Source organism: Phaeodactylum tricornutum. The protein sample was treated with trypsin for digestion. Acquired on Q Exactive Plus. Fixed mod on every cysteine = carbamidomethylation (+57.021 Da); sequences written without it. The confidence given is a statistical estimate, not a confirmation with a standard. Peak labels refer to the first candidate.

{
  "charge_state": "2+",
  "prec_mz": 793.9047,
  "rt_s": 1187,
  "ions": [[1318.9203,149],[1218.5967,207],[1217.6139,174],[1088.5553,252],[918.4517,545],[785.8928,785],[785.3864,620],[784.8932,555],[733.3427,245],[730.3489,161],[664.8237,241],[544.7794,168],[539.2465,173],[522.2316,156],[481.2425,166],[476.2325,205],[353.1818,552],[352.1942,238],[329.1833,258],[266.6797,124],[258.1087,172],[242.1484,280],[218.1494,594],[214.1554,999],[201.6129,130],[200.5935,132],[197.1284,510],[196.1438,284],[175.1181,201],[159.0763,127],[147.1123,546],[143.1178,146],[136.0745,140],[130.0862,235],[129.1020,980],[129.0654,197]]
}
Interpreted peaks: 147.1123 (y_1), 218.1494 (y_2), 476.2325 (y_4), 733.3427 (y_7), 918.4517 (y_9), 1088.5553 (y_11), 544.7794 (y_11++), 1217.6139 (y_12), 242.1484 (b_2), 129.1020 (y_1-H2O), 130.0862 (y_1-NH3), 329.1833 (y_3-H2O), 664.8237 (y_13-NH3++), 352.1942 (b_3-H2O), 353.1818 (b_3-NH3), 481.2425 (b_4-H2O), 539.2465 (b_5-NH3), 214.1554 (a_2), 784.8932 (precursor-H2O++), 785.3864 (precursor-NH3++), 258.1087 (int(QE)), 785.8928 (precursor-NH3++ iso1)
Proposed peptides:
1. QIQEGLGKDAAEEAK | 99%
Mods: none; Elemental formula: C66H111N19O26; Monoisotopic mass: 1585.7948 Da; Error: +0.1 ppm; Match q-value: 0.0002; From protein: Large ribosomal subunit protein bL12c (rpl12, A0T0C0); Taxon: Phaeodactylum tricornutum; Measured neutral mass: 1585.795 Da